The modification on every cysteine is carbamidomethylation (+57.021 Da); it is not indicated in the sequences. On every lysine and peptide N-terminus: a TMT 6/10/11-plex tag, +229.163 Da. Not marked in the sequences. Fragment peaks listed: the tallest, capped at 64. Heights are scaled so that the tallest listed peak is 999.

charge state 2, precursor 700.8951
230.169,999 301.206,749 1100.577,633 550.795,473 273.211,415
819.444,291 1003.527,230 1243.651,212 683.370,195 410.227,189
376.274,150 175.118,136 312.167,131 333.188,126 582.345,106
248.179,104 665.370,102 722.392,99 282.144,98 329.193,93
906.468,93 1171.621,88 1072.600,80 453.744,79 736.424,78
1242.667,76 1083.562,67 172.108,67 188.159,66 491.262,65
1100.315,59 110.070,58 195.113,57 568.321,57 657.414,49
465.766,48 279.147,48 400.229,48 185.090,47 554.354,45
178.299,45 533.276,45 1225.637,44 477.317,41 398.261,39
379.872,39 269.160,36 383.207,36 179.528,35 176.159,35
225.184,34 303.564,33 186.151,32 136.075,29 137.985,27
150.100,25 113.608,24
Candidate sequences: {"APPSPGPPAAPGR": 0.99}
Modifications: only the fixed ones
Chemical formula: C60[13C]4H102N17[15N]O17
Mass error: -1.3 ppm
Matched intensity: 76%
Cleavages seen: 10 of 12
Neutral mass: 1399.776 Da
Order taken from the database: P8-A9, P11-G12
Matched peaks: 175.12: y1 +R; 329.19: y3 +PG; 400.23: y4 +A; 568.32: y6 +PA; 665.37: y7 +P; 333.19: y7²⁺; 722.39: y8 +G; 819.44: y9 +P; 410.23: y9²⁺; 906.47: y10 +S; 453.74: y10²⁺; 1003.53: y11 +P; 1100.58: y12 +P; 550.80: y12²⁺; 301.21: b1 +A; 398.26: b2 +P; 582.35: b4 +PS; 736.42: b6 +PG; 1072.60: b10; 312.17: y3-NH3; 383.21: y4-NH3; 1083.56: y12-NH3; 273.21: a1; 185.09: internal PS; 195.11: internal PP; 282.14: internal PPS; 491.26: internal PGPPAA; 230.17: intact tag

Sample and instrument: Species in the dataset: Homo sapiens and Mus musculus. Sample details: method: TMT isobaric labelling, high pH reversed-phase fractionation, nanoLC-MS/MS DDA; fraction: fraction 7. The sample was digested using trypsin. Which fragmentation method? HCD.